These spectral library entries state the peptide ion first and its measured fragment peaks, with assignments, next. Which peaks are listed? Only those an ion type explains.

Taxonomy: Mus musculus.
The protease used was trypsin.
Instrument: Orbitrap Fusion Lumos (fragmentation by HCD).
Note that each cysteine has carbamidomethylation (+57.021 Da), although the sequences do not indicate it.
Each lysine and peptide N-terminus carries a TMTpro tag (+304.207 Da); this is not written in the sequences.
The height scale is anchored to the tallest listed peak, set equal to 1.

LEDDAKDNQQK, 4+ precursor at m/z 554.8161
101.0708(0.06) [Q immonium]
102.0551(0.08) [E immonium]
226.1637(0.03) [y1^2]
230.0779(0.06) [internal DN]
231.0618(0.11) [internal DD]
281.6782(0.07) [y2-NH3^2]
305.2147(0.65) [cleaved tag]
342.0938(0.04) [internal EDD-H2O]
360.1039(0.03) [internal EDD]
390.3035(0.06) [a1]
418.2987(0.44) [b1]
451.3204(1.00) [y1]
547.3419(0.29) [b2]
561.3704(0.07) [y2-H2O]
562.3530(0.21) [y2-NH3]
579.3797(0.40) [y2]
619.3738(0.09) [internal DAK]
631.8673(0.14) [b6-H2O^2]
640.8716(0.44) [b6^2]
662.3710(0.29) [b3]
689.3754(0.07) [b7-H2O^2]
690.4122(0.10) [y3-NH3]
698.3856(0.32) [b7^2]
707.4400(0.04) [y3]
746.4004(0.03) [b8-H2O^2]
746.8915(0.04) [b8-NH3^2]
755.4077(0.17) [b8^2]
759.3840(0.14) [b4-H2O]
777.3964(0.65) [b4]
819.4344(0.05) [b9^2]
848.4340(0.09) [b5]
ID confidence: 99%

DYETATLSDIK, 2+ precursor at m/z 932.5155
293.1141(0.04) [internal YE]
305.2149(0.35) [cleaved tag]
417.1979(0.03) [internal TLSD]
420.2418(1.00) [b1]
451.3205(0.98) [y1]
555.3101(0.15) [a2]
564.4048(0.88) [y2]
583.3058(0.27) [b2]
661.4216(0.03) [y3-H2O]
679.4300(0.24) [y3]
684.3526(0.18) [a3]
712.3484(0.52) [b3]
766.4644(0.46) [y4]
785.4032(0.08) [a4]
795.3853(0.13) [b4-H2O]
813.3970(0.45) [b4]
856.4402(0.08) [a5]
866.4190(0.10) [b5-H2O]
879.5446(0.16) [y5]
884.4327(0.39) [b5]
957.4879(0.06) [a6]
967.4686(0.24) [b6-H2O]
980.5972(0.17) [y6]
981.5986(0.18) [y6 iso1]
985.4814(0.33) [b6]
986.4846(0.37) [b6 iso1]
1051.6293(0.13) [y7]
1070.5747(0.06) [a7]
1080.5597(0.12) [b7-H2O]
1098.5597(0.11) [b7]
1152.6852(0.10) [y8]
1185.5961(0.07) [b8]
1186.6021(0.11) [b8 iso1]
1300.6288(0.27) [b9]
1413.7112(0.03) [b10]
ID confidence: 99%

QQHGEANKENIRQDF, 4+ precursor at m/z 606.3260
101.0709(0.10) [Q immonium]
110.0714(0.91) [H immonium]
120.0806(0.06) [F immonium]
166.0865(0.05) [y1]
195.0876(0.07) [internal HG]
244.0933(0.05) [internal EN]
305.2150(0.21) [cleaved tag]
324.1308(0.04) [internal HGE]
341.1865(0.05) [b3-NH3^2]
349.6992(0.29) [b3^2]
378.2097(0.30) [b4^2]
405.2786(0.08) [a1]
433.2733(0.78) [b1]
442.7311(0.31) [b5^2]
478.2507(0.05) [b6^2]
533.3350(0.23) [a2]
544.2996(0.06) [b9^3]
561.3333(1.00) [b2]
565.2740(0.10) [y4]
582.3124(0.10) [b10^3]
602.0677(0.13) [parent-NH3^4]
602.3237(0.13) [parent-NH3^4 iso1]
620.0061(0.04) [b11^3]
621.3175(0.05) [y13^3]
677.3779(0.05) [y8^2]
678.3619(0.07) [y5]
698.3925(0.07) [b3]
734.4005(0.07) [y9^2]
734.9004(0.09) [y9^2 iso1]
769.9200(0.14) [y10^2]
792.3998(0.14) [y6]
825.9305(0.07) [y11-NH3^2]
834.4334(0.14) [y11^2]
862.9504(0.46) [y12^2]
921.4476(0.14) [y7]
931.4809(0.09) [y13^2]
986.5034(0.04) [y14-H2O^2]
ID confidence: 99%